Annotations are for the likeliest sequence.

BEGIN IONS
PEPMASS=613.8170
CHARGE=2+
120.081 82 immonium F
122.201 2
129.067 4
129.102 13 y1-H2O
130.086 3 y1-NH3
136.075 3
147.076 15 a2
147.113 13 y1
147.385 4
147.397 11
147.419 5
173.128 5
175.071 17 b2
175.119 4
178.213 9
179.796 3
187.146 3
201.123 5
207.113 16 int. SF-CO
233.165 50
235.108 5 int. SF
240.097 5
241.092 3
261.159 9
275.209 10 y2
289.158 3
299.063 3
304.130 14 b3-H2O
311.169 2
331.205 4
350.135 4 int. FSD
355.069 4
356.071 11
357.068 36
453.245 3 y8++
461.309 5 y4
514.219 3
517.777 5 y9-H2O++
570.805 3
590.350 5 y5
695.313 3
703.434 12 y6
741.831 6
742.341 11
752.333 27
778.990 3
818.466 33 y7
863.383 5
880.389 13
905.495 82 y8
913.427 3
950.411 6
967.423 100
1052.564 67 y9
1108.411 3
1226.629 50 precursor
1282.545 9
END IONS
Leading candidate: SSFSDLESVKK, probability 99%
Formula: C53H87N13O20; Calculated mass: 1225.6190 Da; Error: +0.3 ppm; Explained intensity: 54%; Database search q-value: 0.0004; Protein: 27 kDa hemolymph protein-like (LOC113502735, A0A7E5WJ87); Organism: Trichoplusia ni; Order not fixed by the main ion series: S8-V9

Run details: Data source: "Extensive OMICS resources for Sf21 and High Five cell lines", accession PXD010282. The study covers Spodoptera frugiperda and Trichoplusia ni. Sample conditions: strain: High Five; material: cells; extract: tryptic peptides, high pH reversed-phase prefractionated; method: MaxQuant Andromeda peak list, HCD FTMS. Peptides were generated by digestion with trypsin. Processing: isotope clusters collapsed and converted to charge 1; other peaks left as measured.